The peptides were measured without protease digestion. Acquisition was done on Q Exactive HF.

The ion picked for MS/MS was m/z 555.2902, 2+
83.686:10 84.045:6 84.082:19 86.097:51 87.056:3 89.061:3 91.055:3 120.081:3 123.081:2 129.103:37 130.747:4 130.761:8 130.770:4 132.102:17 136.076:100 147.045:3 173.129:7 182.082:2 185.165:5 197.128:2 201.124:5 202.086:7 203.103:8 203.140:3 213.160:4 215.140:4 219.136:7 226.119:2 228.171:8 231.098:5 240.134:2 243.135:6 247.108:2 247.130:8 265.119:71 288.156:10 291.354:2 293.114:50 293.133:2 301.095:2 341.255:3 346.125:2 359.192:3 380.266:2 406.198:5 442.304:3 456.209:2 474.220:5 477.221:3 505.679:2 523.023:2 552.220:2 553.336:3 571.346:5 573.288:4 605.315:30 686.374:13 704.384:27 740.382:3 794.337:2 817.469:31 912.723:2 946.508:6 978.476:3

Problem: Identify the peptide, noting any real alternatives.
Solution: YEIVKTEDL
Est. probability: 99%

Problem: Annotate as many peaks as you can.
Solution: 132.10 = y1, 247.13 = y2, 477.22 = y4, 605.32 = y5, 704.38 = y6, 817.47 = y7, 946.51 = y8, 293.11 = b2, 406.20 = b3, 978.48 = b8, 686.37 = y6-H2O, 359.19 = b6-NH3++, 265.12 = a2, 185.17 = IV-CO internal, 203.10 = TE-CO internal, 213.16 = IV internal, 215.14 = EI-CO internal, 228.17 = VK internal, 231.10 = TE internal, 243.14 = EI internal, 341.26 = IVK internal, 346.13 = TED internal, 442.30 = IVKT internal, 474.22 = KTED internal, 84.05 = E-H2O immonium, 84.08 = K-NH3 immonium, 86.10 = L/I immonium, 136.08 = Y immonium

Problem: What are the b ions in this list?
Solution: b2, b3 and b8.